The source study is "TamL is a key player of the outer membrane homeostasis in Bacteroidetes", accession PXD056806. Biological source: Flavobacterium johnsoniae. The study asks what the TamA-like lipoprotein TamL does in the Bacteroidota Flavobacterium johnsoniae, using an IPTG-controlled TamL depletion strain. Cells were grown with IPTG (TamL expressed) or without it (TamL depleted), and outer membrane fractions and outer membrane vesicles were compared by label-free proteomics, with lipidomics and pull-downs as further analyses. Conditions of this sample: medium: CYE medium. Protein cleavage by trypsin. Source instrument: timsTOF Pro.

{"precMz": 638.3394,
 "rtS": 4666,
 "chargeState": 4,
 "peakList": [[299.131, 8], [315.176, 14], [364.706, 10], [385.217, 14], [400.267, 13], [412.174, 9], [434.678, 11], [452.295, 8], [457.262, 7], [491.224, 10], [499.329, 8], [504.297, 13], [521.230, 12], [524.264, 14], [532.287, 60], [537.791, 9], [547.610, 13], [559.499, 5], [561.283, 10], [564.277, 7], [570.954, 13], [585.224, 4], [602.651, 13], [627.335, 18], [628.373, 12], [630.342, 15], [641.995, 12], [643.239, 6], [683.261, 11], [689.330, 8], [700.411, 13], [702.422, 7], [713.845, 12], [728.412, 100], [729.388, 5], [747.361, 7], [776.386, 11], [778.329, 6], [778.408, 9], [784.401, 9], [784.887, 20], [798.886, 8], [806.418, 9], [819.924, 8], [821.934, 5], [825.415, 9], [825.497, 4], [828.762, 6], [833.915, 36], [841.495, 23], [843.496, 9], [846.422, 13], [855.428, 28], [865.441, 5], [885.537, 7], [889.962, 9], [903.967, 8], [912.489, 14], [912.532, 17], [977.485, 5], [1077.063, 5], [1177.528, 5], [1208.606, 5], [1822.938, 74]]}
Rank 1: RLDFPVLAAPAVTFGDITEVPKR, carrying a calcium ion in place of two protons (+37.947 Da) at an undetermined site [40%]
Assigned peaks: 728.412 is b6, 1822.938 is y17, 532.287 is b4, 855.428 is y16++, 841.495 is b7, 912.532 is b8, 315.176 is b5++, 385.217 is b3, 400.267 is y3, 700.411 is a6, 504.297 is a4, 846.422 is b16-NH3++, 628.373 is y5, 364.706 is b6++, 784.401 is y14++, 499.329 is y4, 819.924 is y15++, 977.485 is y8-H2O, 825.497 is y7-NH3